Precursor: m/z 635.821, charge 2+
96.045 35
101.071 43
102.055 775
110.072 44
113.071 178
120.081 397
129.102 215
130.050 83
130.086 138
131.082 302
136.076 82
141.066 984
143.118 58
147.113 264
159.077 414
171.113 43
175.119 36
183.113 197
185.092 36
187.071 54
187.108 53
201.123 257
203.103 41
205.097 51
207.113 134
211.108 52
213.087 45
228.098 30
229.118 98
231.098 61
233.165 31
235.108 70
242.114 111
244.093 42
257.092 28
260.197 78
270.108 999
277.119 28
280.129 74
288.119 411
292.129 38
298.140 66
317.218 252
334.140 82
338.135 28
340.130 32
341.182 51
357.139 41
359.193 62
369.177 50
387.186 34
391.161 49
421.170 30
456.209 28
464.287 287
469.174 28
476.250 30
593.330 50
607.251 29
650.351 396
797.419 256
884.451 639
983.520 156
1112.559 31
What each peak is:
mz,ion
147.113,y1+
260.197,y2+
317.218,y3+
464.287,y4+
593.330,y5+
650.351,y6+
797.419,y7+
884.451,y8+
983.520,y9+
1112.559,y10+
159.077,b2+
288.119,b3+
387.186,b4+
129.102,y1-H2O+
130.086,y1-NH3+
141.066,b2-H2O+
270.108,b3-H2O+
369.177,b4-H2O+
456.209,b5-H2O+
131.082,a2+
359.193,a4+
143.118,internal GL-CO
171.113,internal GL
187.071,internal GE
187.108,internal VS
201.123,internal EV-CO
203.103,internal TE-CO
205.097,internal FG
207.113,internal SF-CO
211.108,internal EV-H2O
213.087,internal TE-H2O
229.118,internal EV
231.098,internal TE
235.108,internal SF
277.119,internal EF
292.129,internal SFG
334.140,internal FGE
391.161,internal GEFG
421.170,internal SFGE
102.055,imm. E
120.081,imm. F
Best hit: GTEVSFGEFGLK
Estimated probability: 99%
PTMs: none
Elemental formula: C58H87N13O19
Monoisotopic mass: 1269.6241 Da
Cleavages seen: 10 of 11
Precursor neutral mass: 1269.627 Da

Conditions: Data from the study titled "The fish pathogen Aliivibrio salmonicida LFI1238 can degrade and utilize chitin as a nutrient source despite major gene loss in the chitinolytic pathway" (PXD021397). This sample is of Aliivibrio salmonicida LFI1238 origin. Sample details: strain: LFI1238; medium: minimal medium with 1% beta-chitin as sole carbon source; time: mid-exponential phase. Peptides were produced with trypsin as the protease. Instrument: Q Exactive (fragmentation by HCD).